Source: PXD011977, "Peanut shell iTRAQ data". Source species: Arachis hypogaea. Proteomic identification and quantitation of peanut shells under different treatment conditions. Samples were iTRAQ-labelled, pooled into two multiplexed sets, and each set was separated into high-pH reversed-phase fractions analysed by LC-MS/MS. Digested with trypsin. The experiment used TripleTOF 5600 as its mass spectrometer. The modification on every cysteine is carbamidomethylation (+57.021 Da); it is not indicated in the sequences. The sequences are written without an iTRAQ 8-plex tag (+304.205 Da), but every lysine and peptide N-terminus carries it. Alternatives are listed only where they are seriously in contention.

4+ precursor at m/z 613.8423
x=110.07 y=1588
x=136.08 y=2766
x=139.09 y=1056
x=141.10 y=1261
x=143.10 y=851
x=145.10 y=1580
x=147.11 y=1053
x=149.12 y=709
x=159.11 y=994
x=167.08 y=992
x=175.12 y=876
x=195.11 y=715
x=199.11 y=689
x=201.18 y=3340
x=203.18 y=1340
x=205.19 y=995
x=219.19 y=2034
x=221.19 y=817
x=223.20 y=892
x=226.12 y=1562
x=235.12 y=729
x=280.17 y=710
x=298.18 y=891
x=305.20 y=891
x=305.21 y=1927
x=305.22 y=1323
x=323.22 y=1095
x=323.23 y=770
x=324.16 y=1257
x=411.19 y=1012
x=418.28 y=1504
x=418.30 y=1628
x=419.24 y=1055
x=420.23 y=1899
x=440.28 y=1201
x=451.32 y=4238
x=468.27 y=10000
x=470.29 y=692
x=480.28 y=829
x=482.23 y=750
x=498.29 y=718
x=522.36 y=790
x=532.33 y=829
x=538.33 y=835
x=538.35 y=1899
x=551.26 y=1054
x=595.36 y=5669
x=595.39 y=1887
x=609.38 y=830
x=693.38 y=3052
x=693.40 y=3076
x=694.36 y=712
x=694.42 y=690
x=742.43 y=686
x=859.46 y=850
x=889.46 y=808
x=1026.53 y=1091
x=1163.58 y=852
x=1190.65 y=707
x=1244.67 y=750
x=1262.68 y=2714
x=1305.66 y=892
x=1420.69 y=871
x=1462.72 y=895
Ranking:
#1 YPQPSLVTPPESASVGSK, strong, 90%
Calculated monoisotopic mass: 2451.3471 Da
Precursor error: -2.8 ppm
Matched intensity: 39%
Bonds covered: 6 of 17
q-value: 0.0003
From protein: Glutathione S-transferase (Ahy_B09g099553, A0A444XU46)
Position in protein: 84-101
Order not fixed by the main ion series: P2-Q3, P4-T8, P9-V15
Marked peaks:
imm. Y 136.08
internal PSL-18 280.17
internal PSL 298.18
a1 440.28
y1 451.32
b1 468.27
internal PSLVT 498.29
y2 538.35
y3 595.36
b3 693.38
b5-18 859.46
b8 1190.65
y10-18 1244.67
y10 1262.68